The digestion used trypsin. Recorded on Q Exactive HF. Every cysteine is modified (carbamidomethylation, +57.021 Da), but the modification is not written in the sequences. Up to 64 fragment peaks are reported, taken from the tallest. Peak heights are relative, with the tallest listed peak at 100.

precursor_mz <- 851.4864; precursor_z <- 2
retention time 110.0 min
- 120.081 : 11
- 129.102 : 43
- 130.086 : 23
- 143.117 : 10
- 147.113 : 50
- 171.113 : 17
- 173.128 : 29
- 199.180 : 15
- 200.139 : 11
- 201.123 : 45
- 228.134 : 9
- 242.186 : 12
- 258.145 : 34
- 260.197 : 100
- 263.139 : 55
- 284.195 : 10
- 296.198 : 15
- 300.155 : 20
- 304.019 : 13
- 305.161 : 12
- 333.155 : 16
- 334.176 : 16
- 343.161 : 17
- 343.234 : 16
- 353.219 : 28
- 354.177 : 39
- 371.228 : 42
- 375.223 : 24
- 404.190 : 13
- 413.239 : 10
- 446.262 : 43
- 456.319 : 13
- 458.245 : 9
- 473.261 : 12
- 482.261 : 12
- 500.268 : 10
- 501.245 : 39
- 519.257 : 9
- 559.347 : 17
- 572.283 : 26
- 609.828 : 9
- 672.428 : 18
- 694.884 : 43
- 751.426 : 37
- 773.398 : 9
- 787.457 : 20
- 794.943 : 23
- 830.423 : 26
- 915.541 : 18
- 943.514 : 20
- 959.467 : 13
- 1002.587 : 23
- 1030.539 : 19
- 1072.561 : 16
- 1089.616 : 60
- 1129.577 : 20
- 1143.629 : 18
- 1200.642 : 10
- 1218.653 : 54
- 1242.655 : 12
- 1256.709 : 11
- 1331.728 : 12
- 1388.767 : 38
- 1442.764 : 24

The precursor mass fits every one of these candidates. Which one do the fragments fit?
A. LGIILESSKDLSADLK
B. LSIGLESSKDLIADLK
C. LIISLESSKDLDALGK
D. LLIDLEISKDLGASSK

B

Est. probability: 0.99
Ion assignments: y1-18 129.102, y1-17 130.086, int IG-28 143.117, y1 147.113, int IG 171.113, a2 173.128, b2 201.123, y2-18 242.186, int SIG 258.145, y2 260.197, int IGL 284.195, b3-18 296.198, int GLE 300.155, a4 343.234, b4-18 353.219, b4 371.228, y3 375.223, int IGLE 413.239, y4 446.262, y5 559.347, y11^2 609.828, y6 672.428, y13^2 694.884, y14^2 751.426, y7 787.457, y15^2 794.943, y8 915.541, y9 1002.587, b10 1030.539, y10 1089.616, b11 1143.629, y11-18 1200.642, y11 1218.653, b12 1256.709, y12 1331.728, y13 1388.767, b14 1442.764